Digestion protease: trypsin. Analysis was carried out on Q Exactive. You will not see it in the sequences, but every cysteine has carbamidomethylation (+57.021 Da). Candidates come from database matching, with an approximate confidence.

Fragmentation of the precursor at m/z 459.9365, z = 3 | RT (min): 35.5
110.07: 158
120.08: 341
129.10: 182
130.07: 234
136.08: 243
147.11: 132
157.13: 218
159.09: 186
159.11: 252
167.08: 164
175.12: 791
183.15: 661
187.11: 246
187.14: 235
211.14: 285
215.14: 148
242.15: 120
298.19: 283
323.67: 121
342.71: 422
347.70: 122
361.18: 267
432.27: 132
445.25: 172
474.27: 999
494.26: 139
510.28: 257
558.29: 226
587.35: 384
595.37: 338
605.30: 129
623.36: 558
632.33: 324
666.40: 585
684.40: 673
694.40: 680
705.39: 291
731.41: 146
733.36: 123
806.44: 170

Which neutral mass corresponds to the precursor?
Computed: 1376.788 Da. Method: (m/z − 1.00728) × 3.

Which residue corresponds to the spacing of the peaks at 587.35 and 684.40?
The distance between the peaks is 97.05, which fits the residue mass of proline (P), 97.05.

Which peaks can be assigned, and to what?
175.12: y1 +R; 361.18: y3 +AD; 474.27: y4 +L; 587.35: y5 +I; 684.40: y6 +P; 342.71: y6 2+; 510.28: b6; 623.36: b7 +L; 694.40: b8 +A; 347.70: b8 2+; 595.37: a7; 666.40: a8; 183.15: internal-PI-CO; 211.14: internal-PI; 242.15: internal-GLA

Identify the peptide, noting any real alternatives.
#1 AARPGGLAPILADR 0.99

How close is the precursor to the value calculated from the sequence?
The theoretical m/z is 459.9369, which gives an error of -0.8 ppm.